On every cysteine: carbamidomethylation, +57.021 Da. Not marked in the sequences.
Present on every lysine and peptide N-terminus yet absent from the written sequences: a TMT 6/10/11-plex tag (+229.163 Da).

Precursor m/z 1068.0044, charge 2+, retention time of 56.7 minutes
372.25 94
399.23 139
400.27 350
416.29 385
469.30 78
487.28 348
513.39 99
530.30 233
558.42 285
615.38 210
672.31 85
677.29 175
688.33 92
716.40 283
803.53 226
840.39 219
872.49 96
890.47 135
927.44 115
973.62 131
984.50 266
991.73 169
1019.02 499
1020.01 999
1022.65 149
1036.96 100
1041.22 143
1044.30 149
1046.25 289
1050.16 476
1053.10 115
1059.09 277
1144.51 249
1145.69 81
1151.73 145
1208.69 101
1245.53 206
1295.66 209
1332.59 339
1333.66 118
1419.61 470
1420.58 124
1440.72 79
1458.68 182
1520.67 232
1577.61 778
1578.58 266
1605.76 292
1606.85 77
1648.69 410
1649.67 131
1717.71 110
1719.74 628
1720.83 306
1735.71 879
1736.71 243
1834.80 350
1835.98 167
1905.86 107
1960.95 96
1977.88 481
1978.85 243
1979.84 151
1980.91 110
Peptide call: AVSAGTSSTCGSYFNPGSR
Certainty: 99%
Modifications: only the fixed ones | Formula: C86[13C]4H140N25[15N]O32S | Theoretical neutral mass: 2133.9952 Da | Cleavages seen: 16 of 18 | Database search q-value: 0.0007
Fragment matches: 1735.71 [y(17)], 1577.61 [y(15)], 1719.74 [b(15)], 1419.61 [y(13)], 1648.69 [y(16)], 416.29 [y(4)], 400.27 [b(2)], 1834.80 [y(18)], 487.28 [b(3)], 1332.59 [y(12)], 1720.83 [b(15) iso1], 1605.76 [b(14)], 558.42 [b(4)], 716.40 [b(6)], 1059.09 [p-H2O++], 1578.58 [y(15) iso1], 984.50 [y(9)], 1144.51 [y(10)], 1736.71 [y(17) iso1], 530.30 [y(5)], 1520.67 [y(14)], 803.53 [b(7)], 840.39 [y(7)], 615.38 [b(5)], 1295.66 [b(12)], 1245.53 [y(11)], 1458.68 [b(13)], 677.29 [y(6)], 1835.98 [y(18) iso1], 399.23 [y(4)-NH3], 890.47 [b(8)], 1649.67 [y(16) iso1], 1420.58 [y(13) iso1], 1333.66 [y(12) iso1], 927.44 [y(8)], 1717.71 [y(17)-H2O], 1208.69 [b(11)], 1960.95 [b(18)], 872.49 [b(8)-H2O], 372.25 [a(2)], 688.33 [a(6)], 1145.69 [y(10) iso1], 1440.72 [b(13)-H2O], 469.30 [b(3)-H2O], 1606.85 [b(14) iso1]

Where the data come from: The sample analysed here came from Homo sapiens. BALF supernatant filtered, concentrated, albumin/IgG depleted, acetone precipitated, FASP trypsin digestion, TMT 10-plex labelling, pooled, C18 StageTip high-pH fractionation (10 fractions); nanoLC C18, Orbitrap Fusion Lumos, positive DDA SPS-MS3. Sample details: material: bronchoalveolar lavage fluid supernatant; mixed groups: active TB pretreatment and end of treatment in one TMT set; extract: albumin and IgG depleted, C18 StageTip fractionated peptides; fraction: fraction 6. Proteins were subjected to digestion with trypsin. Instrument and fragmentation method: Orbitrap Fusion Lumos, CID. The fragment scans are low resolution (about ±0.5 m/z).